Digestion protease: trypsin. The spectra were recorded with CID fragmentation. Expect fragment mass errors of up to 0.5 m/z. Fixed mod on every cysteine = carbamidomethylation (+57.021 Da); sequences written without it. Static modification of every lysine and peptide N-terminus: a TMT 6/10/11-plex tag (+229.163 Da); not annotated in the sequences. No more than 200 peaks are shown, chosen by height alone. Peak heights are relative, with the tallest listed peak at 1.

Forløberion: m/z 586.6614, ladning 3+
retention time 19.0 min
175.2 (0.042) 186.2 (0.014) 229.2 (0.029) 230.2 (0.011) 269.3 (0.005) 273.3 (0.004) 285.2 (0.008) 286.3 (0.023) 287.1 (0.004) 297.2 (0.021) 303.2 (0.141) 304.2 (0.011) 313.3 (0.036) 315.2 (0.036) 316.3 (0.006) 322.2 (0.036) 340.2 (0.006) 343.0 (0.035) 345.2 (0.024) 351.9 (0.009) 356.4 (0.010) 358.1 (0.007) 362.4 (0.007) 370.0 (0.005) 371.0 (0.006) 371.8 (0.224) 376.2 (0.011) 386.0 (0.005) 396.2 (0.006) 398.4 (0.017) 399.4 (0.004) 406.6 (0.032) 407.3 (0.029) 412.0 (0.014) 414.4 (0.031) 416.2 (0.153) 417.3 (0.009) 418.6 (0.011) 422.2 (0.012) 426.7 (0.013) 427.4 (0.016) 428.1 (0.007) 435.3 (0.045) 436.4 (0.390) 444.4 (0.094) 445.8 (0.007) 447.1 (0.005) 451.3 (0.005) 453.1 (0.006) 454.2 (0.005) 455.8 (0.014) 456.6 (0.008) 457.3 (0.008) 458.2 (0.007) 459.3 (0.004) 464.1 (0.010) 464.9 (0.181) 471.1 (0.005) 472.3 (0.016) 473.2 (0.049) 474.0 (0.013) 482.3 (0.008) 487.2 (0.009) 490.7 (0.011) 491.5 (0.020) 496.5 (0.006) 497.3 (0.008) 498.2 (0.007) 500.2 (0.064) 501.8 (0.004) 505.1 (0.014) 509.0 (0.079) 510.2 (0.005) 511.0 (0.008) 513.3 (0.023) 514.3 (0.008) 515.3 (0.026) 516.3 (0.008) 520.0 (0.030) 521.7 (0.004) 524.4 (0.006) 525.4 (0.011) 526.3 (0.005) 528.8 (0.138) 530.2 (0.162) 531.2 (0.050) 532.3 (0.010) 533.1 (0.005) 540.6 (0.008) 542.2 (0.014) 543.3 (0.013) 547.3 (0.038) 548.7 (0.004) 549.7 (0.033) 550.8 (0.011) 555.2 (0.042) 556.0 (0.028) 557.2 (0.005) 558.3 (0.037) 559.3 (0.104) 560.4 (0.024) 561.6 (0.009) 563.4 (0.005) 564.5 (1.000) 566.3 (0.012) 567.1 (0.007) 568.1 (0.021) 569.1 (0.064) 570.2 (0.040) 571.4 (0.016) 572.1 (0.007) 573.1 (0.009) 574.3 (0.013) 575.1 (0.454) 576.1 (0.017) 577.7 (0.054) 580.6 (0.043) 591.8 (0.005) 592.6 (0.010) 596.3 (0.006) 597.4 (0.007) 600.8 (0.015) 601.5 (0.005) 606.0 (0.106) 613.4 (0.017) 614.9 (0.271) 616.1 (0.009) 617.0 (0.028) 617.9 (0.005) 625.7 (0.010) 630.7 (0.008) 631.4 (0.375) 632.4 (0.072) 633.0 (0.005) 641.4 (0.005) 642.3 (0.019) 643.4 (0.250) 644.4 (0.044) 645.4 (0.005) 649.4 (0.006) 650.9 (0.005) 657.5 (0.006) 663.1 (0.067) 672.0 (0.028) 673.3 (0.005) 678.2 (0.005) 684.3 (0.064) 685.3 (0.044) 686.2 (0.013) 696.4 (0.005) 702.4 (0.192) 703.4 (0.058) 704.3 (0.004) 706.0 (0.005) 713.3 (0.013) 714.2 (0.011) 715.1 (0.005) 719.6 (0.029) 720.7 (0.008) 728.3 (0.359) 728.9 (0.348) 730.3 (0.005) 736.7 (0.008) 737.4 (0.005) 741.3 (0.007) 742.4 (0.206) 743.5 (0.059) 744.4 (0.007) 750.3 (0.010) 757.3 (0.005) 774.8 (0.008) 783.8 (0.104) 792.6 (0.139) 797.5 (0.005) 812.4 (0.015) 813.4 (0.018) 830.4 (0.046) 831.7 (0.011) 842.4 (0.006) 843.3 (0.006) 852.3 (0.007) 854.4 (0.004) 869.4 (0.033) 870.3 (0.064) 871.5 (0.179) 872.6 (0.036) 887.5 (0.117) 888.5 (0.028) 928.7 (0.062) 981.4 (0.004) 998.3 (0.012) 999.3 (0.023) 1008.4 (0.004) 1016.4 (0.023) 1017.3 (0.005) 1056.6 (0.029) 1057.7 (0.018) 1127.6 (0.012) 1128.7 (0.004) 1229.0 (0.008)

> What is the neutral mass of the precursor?
The value is 1756.962 Da, the product of (m/z − 1.00728) and 3.

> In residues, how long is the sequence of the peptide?
14 amino acid residues.

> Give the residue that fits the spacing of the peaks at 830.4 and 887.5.
The separation is 57.1, consistent with glycine (G) at residue mass 57.0.

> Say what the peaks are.
y1 +R 175.2 | y2 +Q 303.2 | y4 +NL 530.2 | y5 +T 631.4 | y6 +A 702.4 | y7 +Q 830.4 | y8 +G 887.5 | y8++ 444.4 | y9 +E 1016.4 | y9++ 509.0 | y10++ +V 558.3 | b2 +LA 414.4 | b3 +T 515.3 | b4 +Q 643.4 | b5 +V 742.4 | b5++ 371.8 | b6 +E 871.5 | b6++ 436.4 | b7++ +G 464.9 | b8 +Q 1056.6 | b8++ 528.8 | b9++ +A 564.5 | b10++ +T 614.9 | b11++ +N 672.0 | b12++ +L 728.3 | b13++ +Q 792.6 | y4-NH3 513.3 | y6-H2O 684.3 | b10-H2O++ 606.0 | a1 315.2 | y3 or y7++ 416.2 | y4-NH3 iso1 514.3 | b3 iso1 516.3 | y4 iso1 531.2 | y5 iso1 632.4 | b4 iso1 644.4 | y6 iso1 703.4 | b5 iso1 743.5 | b6 iso1 872.6 | y8 iso1 888.5 | y9 iso1 1017.3 | b8 iso1 1057.7

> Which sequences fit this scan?
- LATQVEGQATNLQR, 0.99

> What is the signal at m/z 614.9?
Identity of m/z 614.9: b10++ - the first 10 residues (LATQVEGQAT), charge 2+.